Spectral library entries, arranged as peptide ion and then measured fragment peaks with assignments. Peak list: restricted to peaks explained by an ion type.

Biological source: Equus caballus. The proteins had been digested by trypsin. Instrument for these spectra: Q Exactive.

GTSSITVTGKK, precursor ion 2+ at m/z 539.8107
BEGIN PEAKS
MZ 633.395 INT 100 (y(6));
MZ 129.103 INT 69 (y(1)-H2O);
MZ 131.082 INT 64 (a(2));
MZ 433.278 INT 50 (y(4));
MZ 159.077 INT 49 (b(2));
MZ 920.542 INT 38 (y(9));
MZ 746.478 INT 31 (y(7));
MZ 141.066 INT 29 (b(2)-H2O);
MZ 228.098 INT 28 (b(3)-H2O);
MZ 833.510 INT 27 (y(8));
MZ 173.129 INT 26 (internal-SI-CO);
MZ 532.347 INT 25 (y(5));
MZ 186.124 INT 24 (internal-GK);
MZ 287.172 INT 22 (internal-TGK);
MZ 315.130 INT 19 (b(4)-H2O);
MZ 332.230 INT 19 (y(3));
MZ 147.113 INT 17 (y(1));
MZ 201.124 INT 17 (internal-SI);
MZ 130.087 INT 14 (y(1)-NH3);
MZ 275.208 INT 12 (y(2));
MZ 460.776 INT 11 (y(9) 2+);
MZ 147.077 INT 10 (internal-SS-CO);
MZ 284.161 INT 9 (internal-SIT-H2O);
MZ 157.061 INT 9 (internal-SS-H2O);
MZ 417.258 INT 9 (y(8) 2+);
MZ 175.072 INT 8 (internal-SS);
MZ 451.771 INT 8 (y(9)-H2O 2+);
MZ 215.140 INT 7 (internal-IT);
MZ 302.172 INT 7 (internal-SIT)
END PEAKS
Assignment confidence: near certain, 99%

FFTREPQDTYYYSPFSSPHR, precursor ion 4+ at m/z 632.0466
BEGIN PEAKS
MZ 136.076 INT 100 (Y immonium);
MZ 120.081 INT 80 (F immonium);
MZ 827.418 INT 26 (y(7));
MZ 583.297 INT 19 (y(5));
MZ 267.150 INT 15 (a(2));
MZ 730.365 INT 13 (y(6));
MZ 299.140 INT 12 (internal-YY-CO);
MZ 175.120 INT 11 (y(1));
MZ 414.213 INT 9 (y(7) 2+);
MZ 914.451 INT 9 (y(8));
MZ 409.232 INT 9 (y(3));
MZ 217.134 INT 8 (internal-PF-CO);
MZ 496.265 INT 6 (y(4));
MZ 102.056 INT 6 (E immonium);
MZ 237.124 INT 5 (internal-TY-CO);
MZ 327.134 INT 4 (internal-YY);
MZ 1077.513 INT 4 (y(9));
MZ 110.072 INT 4 (H immonium);
MZ 1021.478 INT 4 (b(8));
MZ 245.130 INT 4 (internal-PF);
MZ 392.205 INT 3 (y(3)-NH3);
MZ 1285.586 INT 3 (b(10));
MZ 157.098 INT 3 (internal-SP-CO);
MZ 235.119 INT 3 (internal-PH);
MZ 217.083 INT 3 (internal-DT);
MZ 457.729 INT 3 (y(8) 2+);
MZ 561.767 INT 3 (b(9) 2+);
MZ 1122.525 INT 3 (b(9));
MZ 552.761 INT 3 (b(9)-H2O 2+);
MZ 185.093 INT 3 (internal-SP);
MZ 295.146 INT 3 (b(2));
MZ 265.119 INT 3 (internal-TY);
MZ 1104.512 INT 3 (b(9)-H2O);
MZ 681.338 INT 2 (b(5))
END PEAKS
Assignment confidence: near certain, 99%